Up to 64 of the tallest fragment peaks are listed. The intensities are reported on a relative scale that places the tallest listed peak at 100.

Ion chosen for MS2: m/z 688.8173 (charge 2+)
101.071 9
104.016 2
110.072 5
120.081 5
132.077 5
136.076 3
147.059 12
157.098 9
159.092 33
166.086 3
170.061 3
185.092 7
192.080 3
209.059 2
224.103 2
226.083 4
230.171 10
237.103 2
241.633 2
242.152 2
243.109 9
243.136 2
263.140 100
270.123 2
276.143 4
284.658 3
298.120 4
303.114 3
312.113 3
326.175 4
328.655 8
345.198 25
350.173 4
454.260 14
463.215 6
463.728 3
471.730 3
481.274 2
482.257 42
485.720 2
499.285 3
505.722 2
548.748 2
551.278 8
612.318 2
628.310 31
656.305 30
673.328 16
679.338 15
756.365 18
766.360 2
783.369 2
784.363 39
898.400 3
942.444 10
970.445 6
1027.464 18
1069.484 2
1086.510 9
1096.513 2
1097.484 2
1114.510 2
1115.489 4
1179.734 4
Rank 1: (+229.16)-DHC(+71.04)QWGSPF 99%
Modifications: a TMT 6/10/11-plex tag on the N-terminus and propionamide on C3
Elemental formula: C59[13C]4H86N15[15N]O17S
Calculated monoisotopic mass: 1375.6182 Da
From protein: CB1 cannabinoid receptor-interacting protein 1 (Cnrip1, Q5M8N0)
Location: 132-140
Measured neutral mass: 1375.620 Da
Assignments:
ion	m/z
imm Q	101.071
imm H	110.072
imm F	120.081
internal SP-CO	157.098
imm W	159.092
y1	166.086
internal SP	185.092
intact tag	230.171
y2	263.140
internal C(+71.04)Q	303.114
internal HC(+71.04)	312.113
b1	345.198
y3	350.173
a2	454.260
b2	482.257
b5²⁺	485.720
b6-NH3²⁺	505.722
b7-H2O²⁺	548.748
a3	628.310
b3	656.305
a4	756.365
b4-H2O	766.360
b4	784.363
a5	942.444
b5	970.445
b6	1027.464

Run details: This one is from Mus musculus. The study asks how loss of fatty acid 2-hydroxylase (FA2H), the cause of spastic paraplegia 35, changes the protein make-up of central nervous system myelin. Brain myelin from wild-type and FA2H knockout mice aged 6, 13 and 17 months was compared by TMT-labelled quantitative proteomics. Conditions of this sample: material: brain myelin; mixed conditions: wild type and FA2H knockout at 6, 13 and 17 months. The digesting enzyme was trypsin. The mass spectrometer was LTQ Orbitrap Velos. Multiply charged fragments may be listed at their singly charged m/z, since the data were charge-deconvoluted.